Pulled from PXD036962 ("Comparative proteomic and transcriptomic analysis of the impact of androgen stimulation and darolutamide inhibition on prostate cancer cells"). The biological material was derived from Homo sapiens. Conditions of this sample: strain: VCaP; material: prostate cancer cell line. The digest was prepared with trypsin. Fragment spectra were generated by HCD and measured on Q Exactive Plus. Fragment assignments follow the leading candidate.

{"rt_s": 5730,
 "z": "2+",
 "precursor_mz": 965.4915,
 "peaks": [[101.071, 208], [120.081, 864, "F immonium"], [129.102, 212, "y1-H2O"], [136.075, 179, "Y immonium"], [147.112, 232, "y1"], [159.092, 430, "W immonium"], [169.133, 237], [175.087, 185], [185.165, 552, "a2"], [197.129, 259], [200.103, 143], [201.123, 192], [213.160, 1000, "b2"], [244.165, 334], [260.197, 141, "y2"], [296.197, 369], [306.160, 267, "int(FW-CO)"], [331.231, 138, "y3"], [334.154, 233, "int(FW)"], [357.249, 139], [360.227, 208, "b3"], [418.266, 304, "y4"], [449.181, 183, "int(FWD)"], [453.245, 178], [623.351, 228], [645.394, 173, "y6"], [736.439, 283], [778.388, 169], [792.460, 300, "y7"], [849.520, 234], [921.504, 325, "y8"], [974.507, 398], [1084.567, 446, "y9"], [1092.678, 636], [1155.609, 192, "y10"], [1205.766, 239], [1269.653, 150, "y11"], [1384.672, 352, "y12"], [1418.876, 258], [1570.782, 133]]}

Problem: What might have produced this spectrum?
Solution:
#1 VLFWDNAYEFNLSALK, 99%
Apparently also in the isolation window: VTIAQGGVLPNIQAVLLPK/2 at m/z 966.09, with b2 201.123, y2 244.165, y3 357.249, y10 1092.678, y11 1205.766, y14 1418.876